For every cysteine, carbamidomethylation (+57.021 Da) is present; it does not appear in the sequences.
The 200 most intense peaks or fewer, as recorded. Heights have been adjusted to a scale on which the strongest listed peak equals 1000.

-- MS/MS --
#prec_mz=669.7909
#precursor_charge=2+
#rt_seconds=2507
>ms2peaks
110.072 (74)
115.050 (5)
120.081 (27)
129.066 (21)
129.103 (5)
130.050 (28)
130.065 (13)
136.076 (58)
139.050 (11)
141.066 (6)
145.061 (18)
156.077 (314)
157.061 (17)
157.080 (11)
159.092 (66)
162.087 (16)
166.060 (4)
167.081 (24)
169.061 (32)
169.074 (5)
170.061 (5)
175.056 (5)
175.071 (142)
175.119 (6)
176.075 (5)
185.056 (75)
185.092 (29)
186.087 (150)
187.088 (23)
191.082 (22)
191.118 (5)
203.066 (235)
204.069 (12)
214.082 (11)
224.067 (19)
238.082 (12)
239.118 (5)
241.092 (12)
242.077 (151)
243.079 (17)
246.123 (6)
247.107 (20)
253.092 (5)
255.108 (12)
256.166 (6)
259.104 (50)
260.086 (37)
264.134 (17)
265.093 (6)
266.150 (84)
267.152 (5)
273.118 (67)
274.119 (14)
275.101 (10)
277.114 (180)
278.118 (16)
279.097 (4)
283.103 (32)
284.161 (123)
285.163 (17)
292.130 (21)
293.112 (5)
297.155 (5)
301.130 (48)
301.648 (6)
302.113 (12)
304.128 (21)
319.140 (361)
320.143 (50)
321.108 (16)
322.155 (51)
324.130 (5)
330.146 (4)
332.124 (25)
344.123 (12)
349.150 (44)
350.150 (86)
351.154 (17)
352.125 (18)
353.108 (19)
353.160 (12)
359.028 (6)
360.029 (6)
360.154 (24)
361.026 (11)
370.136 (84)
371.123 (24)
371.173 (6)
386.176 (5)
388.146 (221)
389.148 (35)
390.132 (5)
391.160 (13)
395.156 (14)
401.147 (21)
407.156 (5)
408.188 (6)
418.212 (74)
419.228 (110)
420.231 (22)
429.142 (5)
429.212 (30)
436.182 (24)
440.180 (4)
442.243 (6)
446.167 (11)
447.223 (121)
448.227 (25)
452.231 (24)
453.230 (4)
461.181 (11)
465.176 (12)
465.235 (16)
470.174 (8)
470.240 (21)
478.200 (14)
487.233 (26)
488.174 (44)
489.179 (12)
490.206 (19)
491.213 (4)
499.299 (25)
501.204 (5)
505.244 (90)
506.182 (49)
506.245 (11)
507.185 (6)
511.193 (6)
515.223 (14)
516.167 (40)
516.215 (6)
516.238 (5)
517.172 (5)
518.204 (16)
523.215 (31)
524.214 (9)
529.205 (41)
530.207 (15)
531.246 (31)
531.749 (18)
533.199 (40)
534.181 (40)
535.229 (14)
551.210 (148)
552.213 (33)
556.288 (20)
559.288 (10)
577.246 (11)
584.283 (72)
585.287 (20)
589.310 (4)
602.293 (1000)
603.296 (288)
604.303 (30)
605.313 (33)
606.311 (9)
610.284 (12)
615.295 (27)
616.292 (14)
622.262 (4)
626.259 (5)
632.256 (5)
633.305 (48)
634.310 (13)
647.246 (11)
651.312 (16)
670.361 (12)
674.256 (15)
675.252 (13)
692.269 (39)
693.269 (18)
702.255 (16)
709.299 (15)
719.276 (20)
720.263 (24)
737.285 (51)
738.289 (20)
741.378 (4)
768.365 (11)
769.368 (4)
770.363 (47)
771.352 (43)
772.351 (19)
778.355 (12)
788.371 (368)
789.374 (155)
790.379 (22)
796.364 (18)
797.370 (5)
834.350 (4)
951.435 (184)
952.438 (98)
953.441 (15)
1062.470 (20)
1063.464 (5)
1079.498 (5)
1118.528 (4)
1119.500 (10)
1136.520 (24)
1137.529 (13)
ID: DSGQYWPSVYH
Probability: 99%
Molecular formula: C62H79N15O19 | Theoretical neutral mass: 1337.5677 Da | Share of listed intensity explained: 75% | Bond coverage: 9 of 10 | Source protein: WD repeat and FYVE domain-containing protein 2 (WDFY2, Q96P53) | Location: 55-65 | Protein's organism: Homo sapiens | Order taken from the database: D1-S2
Annotated peaks: 602.293 y5; 788.371 y6; 319.140 y2; 156.077 y1; 603.296 y5 iso1; 203.066 b2; 388.146 b4; 951.435 y7; 789.374 y6 iso1; 242.077 b3-H2O; 186.087 int(GQ); 551.210 b5; 175.071 a2; 284.161 int(PSV); 447.223 int(PSVY); 952.438 y7 iso1; 505.244 y4; 350.150 int(YW); 370.136 b4-H2O; 266.150 int(PSV-H2O); 185.056 b2-H2O; 418.212 y3; 110.072 H immonium; 584.283 y5-H2O; 273.118 int(SGQ); 159.092 W immonium; 136.076 Y immonium; 322.155 int(YW-CO); 737.285 b6; 320.143 y2 iso1; 301.130 y2-H2O; 770.363 y6-H2O; 349.150 int(GQY); 533.199 b5-H2O; 534.181 b5-NH3; 260.086 b3; 389.148 b4 iso1; 552.213 b5 iso1; 523.215 a5; 531.246 y8-H2O++; 604.303 y5 iso2; 185.092 int(PS); 487.233 y4-H2O; 448.227 int(PSVY) iso1; 167.081 int(PS-H2O); 1136.520 y9; 436.182 int(SGQY); 720.263 b6-NH3; 360.154 a4; 371.123 b4-NH3; 790.379 y6 iso2; 470.240 int(WPSV); 292.130 int(QY); 585.287 y5-H2O iso1; 719.276 b6-H2O; 738.289 b6 iso1; 1062.470 y8-NH3; 531.749 y8-H2O++ iso1; 145.061 int(SG); 351.154 int(YW) iso1; 264.134 int(QY-CO); 285.163 int(PSV) iso1; 243.079 b3-H2O iso1; 953.441 y7 iso2; 535.229 int(GQYW); 274.119 int(SGQ) iso1; 1137.529 y9 iso1; 204.069 b2 iso1; 255.108 int(SGQ-H2O); 353.160 int(WPS-H2O); 506.245 y4 iso1; 157.080 y1 iso1; 524.214 a5 iso1; 371.173 int(WPS); 301.648 y5++; 1079.498 y8; 176.075 a2 iso1; 267.152 int(PSV-H2O) iso1; 1063.464 y8-NH3 iso1

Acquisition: Species of origin: Homo sapiens. Peptide fragmentation: HCD.